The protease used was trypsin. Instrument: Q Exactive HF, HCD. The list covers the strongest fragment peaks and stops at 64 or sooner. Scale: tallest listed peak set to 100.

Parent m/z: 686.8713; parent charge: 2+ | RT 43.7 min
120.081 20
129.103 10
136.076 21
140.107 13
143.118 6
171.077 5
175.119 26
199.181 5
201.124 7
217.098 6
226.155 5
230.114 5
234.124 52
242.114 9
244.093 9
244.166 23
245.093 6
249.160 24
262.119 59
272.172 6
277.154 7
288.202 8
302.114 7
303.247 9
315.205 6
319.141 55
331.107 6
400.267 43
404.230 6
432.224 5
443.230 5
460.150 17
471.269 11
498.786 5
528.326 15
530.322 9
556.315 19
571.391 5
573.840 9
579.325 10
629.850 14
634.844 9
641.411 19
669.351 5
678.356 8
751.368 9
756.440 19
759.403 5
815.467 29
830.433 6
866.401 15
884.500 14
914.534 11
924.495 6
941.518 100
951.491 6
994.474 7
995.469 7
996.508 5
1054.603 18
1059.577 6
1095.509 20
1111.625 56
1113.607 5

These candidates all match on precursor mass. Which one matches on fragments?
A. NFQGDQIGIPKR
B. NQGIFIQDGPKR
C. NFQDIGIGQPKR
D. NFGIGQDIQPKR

D = NFGIGQDIQPKR. Looking at matched b and y ions, we get 6 for A, 3 for B, 7 for C and 14 for D.

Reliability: high, 99%
Identified fragments:
120.081 → imm(F)
175.119 → y1
226.155 → internal PK
234.124 → a2
244.093 → internal QD
245.093 → b2-NH3
262.119 → b2
302.114 → b3-NH3
319.141 → b3
400.267 → y3
404.230 → a4
432.224 → b4
528.326 → y4
556.315 → y10++
629.850 → y11++
641.411 → y5
678.356 → precursor-NH3++
756.440 → y6
884.500 → y7
924.495 → y8-NH3
941.518 → y8
1054.603 → y9
1111.625 → y10